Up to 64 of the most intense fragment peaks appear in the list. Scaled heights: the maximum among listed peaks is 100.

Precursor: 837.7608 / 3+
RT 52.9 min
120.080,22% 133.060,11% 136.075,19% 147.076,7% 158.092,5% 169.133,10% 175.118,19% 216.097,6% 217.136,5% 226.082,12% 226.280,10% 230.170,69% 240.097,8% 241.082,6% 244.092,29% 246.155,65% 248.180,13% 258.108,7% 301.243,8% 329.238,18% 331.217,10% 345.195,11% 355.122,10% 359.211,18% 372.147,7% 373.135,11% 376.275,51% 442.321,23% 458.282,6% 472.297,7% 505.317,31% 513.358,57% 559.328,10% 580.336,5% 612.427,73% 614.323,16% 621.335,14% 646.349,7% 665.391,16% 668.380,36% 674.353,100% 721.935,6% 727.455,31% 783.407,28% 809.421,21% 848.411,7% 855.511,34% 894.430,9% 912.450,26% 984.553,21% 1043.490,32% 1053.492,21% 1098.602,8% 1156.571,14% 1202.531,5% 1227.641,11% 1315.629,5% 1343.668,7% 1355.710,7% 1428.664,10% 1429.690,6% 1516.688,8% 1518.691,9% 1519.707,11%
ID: (+229.16)-VLAVN(+0.98)QENEQLMEDYEK(+229.16) (almost certain, 99%)
Modified residues: a TMT 6/10/11-plex tag on the N-terminus, deamidation on N5 and a TMT 6/10/11-plex tag on K17; Calculated monoisotopic mass: 2510.2616 Da; Precursor mass error: -0.4 ppm; Explained intensity: 56%; Bonds covered: 16 of 16; From protein: Alpha-actinin-1 (ACTN1, P12814); Protein positions: 265-281; Species: Homo sapiens; Order not fixed by the main ion series: none
Peak identities:
120.080,22% [?] 133.060,11% [?] 136.075,19% [Imm-Y] 147.076,7% [?] 158.092,5% [?] 169.133,10% [?] 175.118,19% [?] 216.097,6% [internal N(+0.98)Q-CO] 217.136,5% [?] 226.082,12% [?] 226.280,10% [?] 230.170,69% [cleaved tag] 240.097,8% [internal QE-H2O] 241.082,6% [?] 244.092,29% [internal N(+0.98)Q] 246.155,65% [?] 248.180,13% [?] 258.108,7% [internal QE] 301.243,8% [a1] 329.238,18% [b1] 331.217,10% [?] 345.195,11% [?] 355.122,10% [internal N(+0.98)QE-H2O] 359.211,18% [?] 372.147,7% [internal QEN] 373.135,11% [internal N(+0.98)QE] 376.275,51% [y1] 442.321,23% [b2] 458.282,6% [?] 472.297,7% [?] 505.317,31% [y2] 513.358,57% [b3] 559.328,10% [?] 580.336,5% [?] 612.427,73% [b4] 614.323,16% [?] 621.335,14% [?] 646.349,7% [?] 665.391,16% [?] 668.380,36% [y3] 674.353,100% [?] 721.935,6% [?] 727.455,31% [b5] 783.407,28% [y4] 809.421,21% [?] 848.411,7% [?] 855.511,34% [b6] 894.430,9% [y5-H2O] 912.450,26% [y5] 984.553,21% [b7] 1043.490,32% [y6] 1053.492,21% [?] 1098.602,8% [b8] 1156.571,14% [y7] 1202.531,5% [?] 1227.641,11% [b9] 1315.629,5% [?] 1343.668,7% [?] 1355.710,7% [?] 1428.664,10% [?] 1429.690,6% [?] 1516.688,8% [?] 1518.691,9% [?] 1519.707,11% [?]

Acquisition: The sample was sourced from Homo sapiens. Experimental condition: strain: SaOS-2; material: osteosarcoma cells; tmt mix: MST4 overexpression and empty vector control, three replicates each. Cleavage enzyme: trypsin. Spectra from Orbitrap Fusion, fragmentation method HCD.